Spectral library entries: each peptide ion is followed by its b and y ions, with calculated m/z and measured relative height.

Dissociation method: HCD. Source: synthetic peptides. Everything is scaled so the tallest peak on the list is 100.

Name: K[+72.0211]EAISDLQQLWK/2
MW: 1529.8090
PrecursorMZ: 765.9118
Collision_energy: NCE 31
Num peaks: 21
147.113 13 y1
330.166 65 b2
333.192 18 y2
401.203 100 b3
446.276 12 y3
479.248 1 b8++
514.287 7 b4
574.335 12 y4
599.819 1 b10++
601.319 2 b5
702.393 10 y5
716.346 7 b6
815.477 8 y6
829.430 3 b7
930.504 11 y7
957.489 3 b8
1017.536 57 y8
1085.547 3 b9
1130.620 23 y9
1201.658 42 y10
1330.700 13 y11

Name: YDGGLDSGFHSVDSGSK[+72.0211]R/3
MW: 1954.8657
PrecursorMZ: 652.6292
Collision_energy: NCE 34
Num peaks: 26
175.119 36 y1
279.098 39 b2
336.119 6 b3
375.235 4 y2
393.140 5 b4
462.267 4 y3
506.225 2 b5
519.289 10 y4
522.757 30 y9++
596.291 5 y10++
606.321 61 y5
624.802 12 y11++
668.318 43 y12++
721.348 41 y6
725.831 36 y13++
782.374 12 y14++
810.884 16 y15++
820.416 36 y7
839.395 81 y16++
896.908 44 y17++
907.448 100 y8
1044.507 54 y9
1191.575 13 y10
1248.597 18 y11
1335.629 10 y12
1450.656 6 y13

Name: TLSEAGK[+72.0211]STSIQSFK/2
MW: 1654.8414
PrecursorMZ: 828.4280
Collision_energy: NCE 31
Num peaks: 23
147.113 74 y1
215.139 55 b2
294.181 18 y2
302.171 27 b3
380.198 21 b7++
381.213 38 y3
431.214 20 b4
502.251 19 b5
559.272 7 b6
577.806 21 y10++
622.356 9 y5
677.846 8 y12++
709.388 31 y6
759.388 10 b7
810.436 100 y7
897.468 31 y8
1034.500 3 b10
1097.584 12 y9
1147.584 50 b11
1154.605 74 y10
1225.642 18 y11
1354.685 1 y12
1441.717 31 y13

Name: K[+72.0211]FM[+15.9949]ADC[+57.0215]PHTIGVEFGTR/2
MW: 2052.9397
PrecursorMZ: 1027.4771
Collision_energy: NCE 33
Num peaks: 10
175.119 83 y1
348.192 75 b2
480.257 68 y4
495.227 35 b3
609.299 25 y5
765.389 92 y7
878.473 62 y8
979.521 38 y9
1116.580 31 y10
1213.632 100 y11

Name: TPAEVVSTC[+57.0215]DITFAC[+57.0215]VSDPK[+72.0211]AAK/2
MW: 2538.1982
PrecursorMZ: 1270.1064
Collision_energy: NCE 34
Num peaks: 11
147.113 5 y1
199.108 8 b2
270.145 16 b3
289.187 8 y3
399.187 49 b4
498.256 36 b5
586.356 100 y5
597.324 8 b6
701.383 8 y6
788.415 17 y7
1118.551 4 y10

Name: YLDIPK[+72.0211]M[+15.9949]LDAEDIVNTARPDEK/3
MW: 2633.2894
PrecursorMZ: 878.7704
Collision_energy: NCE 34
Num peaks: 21
147.113 11 y1
276.155 9 y2
277.155 50 b2
392.182 100 b3
488.235 9 y4
644.336 4 y5
715.373 8 y6
816.421 7 y7
916.938 3 y16++
930.464 21 y8
1016.996 6 y17++
1029.532 14 y9
1065.523 24 y18++
1122.065 4 y19++
1142.616 6 y10
1179.578 3 y20++
1257.643 11 y11
1386.686 6 y12
1457.723 7 y13
1572.750 8 y14
1685.834 5 y15

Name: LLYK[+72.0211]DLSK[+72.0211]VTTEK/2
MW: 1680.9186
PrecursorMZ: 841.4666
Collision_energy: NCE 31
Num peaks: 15
147.113 100 y1
227.175 55 b2
276.155 27 y2
377.203 24 y3
390.239 19 b3
478.251 64 y4
489.279 8 y8++
577.319 19 y5
728.383 18 y11++
864.467 33 y7
977.551 19 y8
1092.578 69 y9
1204.682 3 b9
1292.694 42 y10
1455.758 40 y11

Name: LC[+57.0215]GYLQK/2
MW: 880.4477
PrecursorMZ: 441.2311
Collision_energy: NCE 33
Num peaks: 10
147.113 32 y1
274.122 22 b2
275.171 45 y2
331.143 9 b3
384.689 9 y6++
388.255 48 y3
494.207 23 b4
551.319 17 y4
608.340 98 y5
768.371 100 y6